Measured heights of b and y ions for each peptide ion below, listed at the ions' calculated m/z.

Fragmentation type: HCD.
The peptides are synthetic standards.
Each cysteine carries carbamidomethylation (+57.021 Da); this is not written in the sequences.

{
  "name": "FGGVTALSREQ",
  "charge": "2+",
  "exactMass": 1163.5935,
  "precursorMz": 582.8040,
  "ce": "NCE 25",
  "x": [147.076,205.097,262.119,276.119,361.187,402.714,432.220,462.235,480.759,509.270,509.769,519.252,533.272,632.336,646.356,703.373,733.388,804.421,889.489,903.489,960.511,1017.532,1018.532],
  "h": [6,8,26,2,22,3,9,8,1,2,2,37,10,41,7,41,1,100,5,4,9,8,8],
  "label": ["y1","b2","b3","y2","b4","y7++","y3","b5","y9++","y10++","b10++","y4","b6","y5","b7","y6","b8","y7","b9","y8","y9","y10","b10"]
}

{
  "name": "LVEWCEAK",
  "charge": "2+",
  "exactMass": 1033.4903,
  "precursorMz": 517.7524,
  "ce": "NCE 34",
  "x": [147.113,213.160,218.150,342.202,347.193,507.223,693.302,822.345,921.413],
  "h": [8,37,17,3,14,37,38,100,25],
  "label": ["y1","b2","y2","b3","y3","y4","y5","y6","y7"]
}

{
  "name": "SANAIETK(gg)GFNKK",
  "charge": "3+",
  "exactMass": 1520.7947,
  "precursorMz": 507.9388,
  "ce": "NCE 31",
  "x": [147.113,159.076,273.119,275.208,344.156,389.251,418.243,457.241,468.767,533.288,536.319,589.830,593.341,625.349,682.370,688.352,717.889,936.526,1065.569,1178.653],
  "h": [11,41,11,5,10,5,3,1,15,30,6,63,22,52,100,4,15,16,25,6],
  "label": ["y1","b2","b3","y2","b4","y3","y6++","b5","y7++","y8++","y4","y9++","y5","y10++","y11++","b12++","y12++","y7","y8","y9"]
}